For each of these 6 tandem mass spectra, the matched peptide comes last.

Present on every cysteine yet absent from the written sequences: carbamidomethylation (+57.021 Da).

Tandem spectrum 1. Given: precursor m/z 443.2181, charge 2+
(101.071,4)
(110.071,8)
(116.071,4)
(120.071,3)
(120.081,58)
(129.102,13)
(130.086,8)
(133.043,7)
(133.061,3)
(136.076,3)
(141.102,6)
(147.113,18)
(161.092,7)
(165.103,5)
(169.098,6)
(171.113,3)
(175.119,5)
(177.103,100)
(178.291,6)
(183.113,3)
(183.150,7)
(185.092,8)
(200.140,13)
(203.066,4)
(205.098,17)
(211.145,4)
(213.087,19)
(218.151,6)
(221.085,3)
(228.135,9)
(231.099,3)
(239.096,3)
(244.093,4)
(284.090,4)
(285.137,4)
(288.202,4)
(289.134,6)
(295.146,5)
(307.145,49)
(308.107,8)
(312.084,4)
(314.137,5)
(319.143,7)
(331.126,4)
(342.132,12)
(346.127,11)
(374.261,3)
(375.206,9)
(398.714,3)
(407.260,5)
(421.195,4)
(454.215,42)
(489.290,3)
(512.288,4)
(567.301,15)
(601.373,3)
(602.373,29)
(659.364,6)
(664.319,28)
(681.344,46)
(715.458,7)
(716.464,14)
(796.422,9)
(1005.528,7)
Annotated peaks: 147.113 (y1); 307.145 (y2); 454.215 (y3); 567.301 (y4); 681.344 (y5); 205.098 (b2); 319.143 (b3); 129.102 (y1-H2O); 130.086 (y1-NH3); 289.134 (y2-H2O); 664.319 (y5-NH3); 177.103 (a2); 200.140 (internal NL-CO); 228.135 (internal NL); 308.107 (internal FC); 375.206 (internal FNL); 421.195 (internal LFC); 120.081 (imm F); 133.043 (imm C(cam))
Potential peptides:
1. GFNLFCK	99%

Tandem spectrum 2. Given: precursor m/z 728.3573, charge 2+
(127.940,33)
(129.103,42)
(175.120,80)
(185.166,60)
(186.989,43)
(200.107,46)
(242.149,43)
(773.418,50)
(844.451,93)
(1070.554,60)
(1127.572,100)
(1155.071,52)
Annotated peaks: 175.120 (y1); 773.418 (y7); 844.451 (y8); 1070.554 (y10); 1127.572 (y11); 200.107 (b2)
Potential peptides:
1. AQEGPEAEIIGGER	90%

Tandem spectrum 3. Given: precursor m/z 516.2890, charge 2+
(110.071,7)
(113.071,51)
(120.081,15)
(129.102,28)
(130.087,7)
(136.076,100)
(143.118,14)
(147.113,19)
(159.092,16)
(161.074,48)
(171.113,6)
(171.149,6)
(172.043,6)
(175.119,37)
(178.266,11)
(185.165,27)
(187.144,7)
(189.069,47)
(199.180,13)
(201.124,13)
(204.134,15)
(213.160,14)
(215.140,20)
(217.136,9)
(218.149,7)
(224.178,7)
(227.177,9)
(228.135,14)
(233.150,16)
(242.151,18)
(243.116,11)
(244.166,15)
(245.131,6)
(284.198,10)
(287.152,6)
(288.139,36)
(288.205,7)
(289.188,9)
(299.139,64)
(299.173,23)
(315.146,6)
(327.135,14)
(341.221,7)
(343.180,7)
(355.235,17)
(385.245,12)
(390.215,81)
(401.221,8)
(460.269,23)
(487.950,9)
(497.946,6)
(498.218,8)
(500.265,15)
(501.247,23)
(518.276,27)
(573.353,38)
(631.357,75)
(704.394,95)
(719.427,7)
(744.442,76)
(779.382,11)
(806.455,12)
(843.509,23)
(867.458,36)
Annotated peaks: 147.113 (y1); 204.134 (y2); 390.215 (y3); 518.276 (y4); 631.357 (y5); 744.442 (y6); 843.509 (y7); 189.069 (b2); 288.139 (b3); 401.221 (b4); 129.102 (y1-H2O); 130.087 (y1-NH3); 500.265 (y4-H2O); 501.247 (y4-NH3); 867.458 (b8-H2O); 161.074 (a2); 355.235 (internal ILQ); 159.092 (imm W)
Potential peptides:
1. GMVILQWGK	99%

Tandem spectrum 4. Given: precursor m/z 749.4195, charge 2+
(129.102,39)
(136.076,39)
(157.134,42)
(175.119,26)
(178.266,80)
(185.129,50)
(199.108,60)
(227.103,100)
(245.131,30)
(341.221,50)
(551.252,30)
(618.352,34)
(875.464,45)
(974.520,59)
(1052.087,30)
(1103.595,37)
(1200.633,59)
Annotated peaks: 618.352 (y6); 875.464 (y8); 974.520 (y9); 1103.595 (y10); 1200.633 (y11); 185.129 (b2); 129.102 (y1-H2O); 157.134 (a2); 199.108 (internal PE-CO); 227.103 (internal PE)
Potential peptides:
1. LAIPEVWASLAEAK	90%

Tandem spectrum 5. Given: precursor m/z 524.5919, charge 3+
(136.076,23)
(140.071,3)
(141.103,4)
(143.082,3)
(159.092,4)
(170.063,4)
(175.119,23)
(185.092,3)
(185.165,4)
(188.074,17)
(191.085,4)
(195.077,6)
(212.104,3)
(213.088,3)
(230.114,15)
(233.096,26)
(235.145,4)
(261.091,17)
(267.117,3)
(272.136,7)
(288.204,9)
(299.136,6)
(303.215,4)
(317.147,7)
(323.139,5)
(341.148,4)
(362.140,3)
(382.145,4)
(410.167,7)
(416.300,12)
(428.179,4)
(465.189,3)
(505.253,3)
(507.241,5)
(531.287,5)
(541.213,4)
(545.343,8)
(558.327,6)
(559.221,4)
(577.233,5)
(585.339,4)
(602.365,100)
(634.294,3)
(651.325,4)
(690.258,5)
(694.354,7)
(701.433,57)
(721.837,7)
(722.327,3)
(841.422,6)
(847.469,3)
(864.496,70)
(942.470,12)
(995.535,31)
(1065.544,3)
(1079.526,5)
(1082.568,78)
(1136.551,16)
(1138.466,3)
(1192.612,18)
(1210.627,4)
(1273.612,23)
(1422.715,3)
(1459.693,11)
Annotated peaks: 175.119 (y1); 303.215 (y2); 416.300 (y3); 545.343 (y4); 602.365 (y5); 701.433 (y6); 864.496 (y7); 995.535 (y8); 1082.568 (y9); 1210.627 (y10); 261.091 (b2); 362.140 (b3); 577.233 (b5); 585.339 (y5-NH3); 847.469 (y7-NH3); 1065.544 (y9-NH3); 1192.612 (y10-H2O); 1422.715 (y12-H2O); 559.221 (b5-H2O); 690.258 (b6-H2O); 1138.466 (b10-H2O); 233.096 (a2); 212.104 (internal TQ-H2O); 230.114 (internal TQ); 299.136 (internal TQS-H2O); 317.147 (internal TQS); 382.145 (internal SMY); 136.076 (imm Y)
Potential peptides:
1. METQSMYVGELKR	99%

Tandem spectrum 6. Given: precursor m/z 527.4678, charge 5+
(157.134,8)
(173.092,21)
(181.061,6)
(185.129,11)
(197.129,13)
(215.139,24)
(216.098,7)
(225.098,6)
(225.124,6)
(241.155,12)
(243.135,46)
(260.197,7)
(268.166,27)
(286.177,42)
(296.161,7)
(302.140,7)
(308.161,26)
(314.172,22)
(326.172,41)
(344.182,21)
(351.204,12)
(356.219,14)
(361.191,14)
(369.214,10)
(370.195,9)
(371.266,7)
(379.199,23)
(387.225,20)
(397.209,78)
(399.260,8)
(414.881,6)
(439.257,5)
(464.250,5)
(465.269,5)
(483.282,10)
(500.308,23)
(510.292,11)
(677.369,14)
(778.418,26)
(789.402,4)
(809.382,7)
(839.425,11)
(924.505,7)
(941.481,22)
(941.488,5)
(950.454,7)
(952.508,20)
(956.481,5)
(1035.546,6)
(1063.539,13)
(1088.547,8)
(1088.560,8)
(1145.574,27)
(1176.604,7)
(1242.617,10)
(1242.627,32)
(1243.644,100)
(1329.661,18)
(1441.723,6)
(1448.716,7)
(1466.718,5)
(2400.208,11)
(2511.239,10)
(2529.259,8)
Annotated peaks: 464.250 (y4); 677.369 (y6); 778.418 (y7); 941.481 (y8); 1088.547 (y9); 1145.574 (y10); 1242.627 (y11); 414.881 (y11+++); 1329.661 (y12); 1466.718 (y13); 216.098 (b2); 1448.716 (y13-H2O); 2400.208 (y21-H2O); 2529.259 (y22-NH3)
Potential peptides:
1. SQEEERPVVIHSPGFYTGRPGYK	90%

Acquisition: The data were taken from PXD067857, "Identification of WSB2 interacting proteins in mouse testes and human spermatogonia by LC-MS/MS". Species listed for the study: Homo sapiens and Mus musculus. Peptides were produced with trypsin as the protease. The peptides were measured on Orbitrap Fusion Lumos. Fragments with a clear isotope pattern were recalculated as singly charged ions.